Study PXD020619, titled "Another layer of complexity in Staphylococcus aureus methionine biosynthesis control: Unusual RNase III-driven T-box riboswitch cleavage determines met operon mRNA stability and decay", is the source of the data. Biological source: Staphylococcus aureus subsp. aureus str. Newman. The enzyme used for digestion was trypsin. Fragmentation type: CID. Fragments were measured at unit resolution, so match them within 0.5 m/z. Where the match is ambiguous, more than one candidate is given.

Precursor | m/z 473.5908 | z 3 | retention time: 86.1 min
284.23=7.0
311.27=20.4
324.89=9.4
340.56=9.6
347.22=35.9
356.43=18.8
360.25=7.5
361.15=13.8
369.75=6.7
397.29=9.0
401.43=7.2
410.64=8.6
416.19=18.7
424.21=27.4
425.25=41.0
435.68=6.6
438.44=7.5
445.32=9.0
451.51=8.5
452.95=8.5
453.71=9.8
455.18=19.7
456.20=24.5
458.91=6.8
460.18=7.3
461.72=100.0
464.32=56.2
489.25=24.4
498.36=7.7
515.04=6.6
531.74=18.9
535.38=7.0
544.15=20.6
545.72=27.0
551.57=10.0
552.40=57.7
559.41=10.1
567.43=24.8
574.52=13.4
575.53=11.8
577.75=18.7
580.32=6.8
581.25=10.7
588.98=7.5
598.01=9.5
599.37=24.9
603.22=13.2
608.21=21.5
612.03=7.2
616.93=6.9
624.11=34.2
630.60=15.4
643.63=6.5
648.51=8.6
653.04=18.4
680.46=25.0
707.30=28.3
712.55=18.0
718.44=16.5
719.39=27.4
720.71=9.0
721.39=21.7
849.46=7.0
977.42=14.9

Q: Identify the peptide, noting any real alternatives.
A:
- ELMHDLQQIGVK(+8.01)	0.99

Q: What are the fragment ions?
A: 311.27 -> y3, 397.29 -> y7++, 424.21 -> y4, 425.25 -> b7-H2O++, 455.18 -> y8++, 498.36 -> b8++, 535.38 -> y5-NH3, 552.40 -> y5, 588.98 -> y10++, 608.21 -> b5-H2O, 624.11 -> b11-H2O++, 680.46 -> y6, 849.46 -> b7-H2O

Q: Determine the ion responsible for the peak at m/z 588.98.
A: m/z: 588.98 | Ion: y10++ | Description: the last 10 residues (MHDLQQIGVK), charge 2+

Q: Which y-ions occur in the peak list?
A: y3, y4, y5, y6, y7, y8 and y10.